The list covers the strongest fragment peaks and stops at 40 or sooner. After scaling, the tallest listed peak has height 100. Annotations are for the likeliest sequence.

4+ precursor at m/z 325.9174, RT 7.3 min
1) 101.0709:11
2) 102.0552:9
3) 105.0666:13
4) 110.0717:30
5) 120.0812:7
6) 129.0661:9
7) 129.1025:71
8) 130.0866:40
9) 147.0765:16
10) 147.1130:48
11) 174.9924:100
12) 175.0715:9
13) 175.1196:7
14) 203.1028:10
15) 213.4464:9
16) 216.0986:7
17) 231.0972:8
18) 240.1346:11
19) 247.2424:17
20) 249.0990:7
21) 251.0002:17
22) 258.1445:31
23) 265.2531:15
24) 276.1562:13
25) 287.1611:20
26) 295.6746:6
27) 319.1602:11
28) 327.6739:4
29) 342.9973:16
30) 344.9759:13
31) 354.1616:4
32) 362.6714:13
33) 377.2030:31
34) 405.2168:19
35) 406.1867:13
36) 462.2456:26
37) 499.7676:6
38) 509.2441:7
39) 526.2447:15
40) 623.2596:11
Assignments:
m/z 147.11: y1+ +K
m/z 276.16: y2+ +E
m/z 377.20: y3+ +T
m/z 499.77: y8++
m/z 175.07: b2+ +SS
m/z 406.19: b7++
m/z 129.10: y1-H2O+
m/z 130.09: y1-NH3+
m/z 258.14: y2-H2O+
m/z 147.08: a2+
m/z 509.24: HKQD internal
m/z 101.07: immonium Q
m/z 102.06: immonium E
m/z 110.07: immonium H
Sequences that fit:
  SSQHKQDLTEK - 99%
Calculated monoisotopic mass: 1299.6419 Da
Mass error: -1.1 ppm
Bond coverage: 6 of 10
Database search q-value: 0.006
Source protein: Cytoskeleton-associated protein 4 (CKAP4, Q07065)
Protein's organism: Homo sapiens
Measured neutral mass: 1299.640 Da
Order not fixed by the main ion series: H4-D7

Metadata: The study's record names Homo sapiens and Mus musculus. The peptides result from digestion with trypsin. How were the ions fragmented? By HCD.